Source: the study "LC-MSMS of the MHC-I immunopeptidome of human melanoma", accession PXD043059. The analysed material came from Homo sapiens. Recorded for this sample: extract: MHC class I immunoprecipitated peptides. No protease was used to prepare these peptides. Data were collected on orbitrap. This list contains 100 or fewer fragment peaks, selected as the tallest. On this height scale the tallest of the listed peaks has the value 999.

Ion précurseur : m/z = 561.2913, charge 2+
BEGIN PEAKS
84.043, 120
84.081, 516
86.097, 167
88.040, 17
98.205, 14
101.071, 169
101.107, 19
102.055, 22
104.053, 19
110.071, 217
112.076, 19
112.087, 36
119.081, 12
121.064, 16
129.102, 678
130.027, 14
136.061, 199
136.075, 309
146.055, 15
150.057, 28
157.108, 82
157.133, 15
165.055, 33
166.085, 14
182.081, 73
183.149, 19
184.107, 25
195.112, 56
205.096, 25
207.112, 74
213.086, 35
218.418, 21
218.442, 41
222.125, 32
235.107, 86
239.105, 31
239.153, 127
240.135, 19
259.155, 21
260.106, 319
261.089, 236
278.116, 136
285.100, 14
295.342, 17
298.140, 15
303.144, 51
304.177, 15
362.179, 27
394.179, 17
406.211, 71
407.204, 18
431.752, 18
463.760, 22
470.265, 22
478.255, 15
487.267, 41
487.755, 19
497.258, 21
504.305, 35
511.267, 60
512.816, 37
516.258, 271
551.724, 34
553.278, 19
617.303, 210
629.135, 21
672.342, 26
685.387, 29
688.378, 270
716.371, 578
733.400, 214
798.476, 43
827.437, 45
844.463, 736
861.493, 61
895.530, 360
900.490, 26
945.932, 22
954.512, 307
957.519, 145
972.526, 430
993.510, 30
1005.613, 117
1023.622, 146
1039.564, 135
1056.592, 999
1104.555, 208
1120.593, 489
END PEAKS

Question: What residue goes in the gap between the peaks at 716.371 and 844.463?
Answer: The gap comes to 128.092. The residue that fits is lysine (K), residue mass 128.095.

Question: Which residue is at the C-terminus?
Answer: Methionine, written M.

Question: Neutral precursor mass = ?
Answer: Neutral mass = 2 × (m/z − 1.00728) = 1120.568 Da.

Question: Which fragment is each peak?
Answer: 150.057: y1 +M, 278.116: y2 +Q, 406.211: y3 +K, 304.177: b2 +RF, 516.258: b4 +PD, 617.303: b5 +T, 716.371: b6 +V, 844.463: b7 +K, 972.526: b8 +Q, 260.106: y2-18, 261.089: y2-17, 487.267: y4-18, 827.437: b7-17, 954.512: b8-18, 478.255: b8-17^2, 688.378: a6, 84.043: imm. Q-17, 84.081: imm. K-17, 88.040: imm. D, 101.071: imm. Q, 101.107: imm. K, 104.053: imm. M, 112.087: imm. R-17

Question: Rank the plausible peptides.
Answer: RFPDTVKQM (99%)

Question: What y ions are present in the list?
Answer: y1, y2 and y3.

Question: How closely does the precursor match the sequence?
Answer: Error -1.7 ppm vs. calculated m/z 561.2922.

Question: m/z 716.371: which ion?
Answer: The ion at m/z 716.371 is b6, corresponding to the first 6 residues (RFPDTV), charge 1+.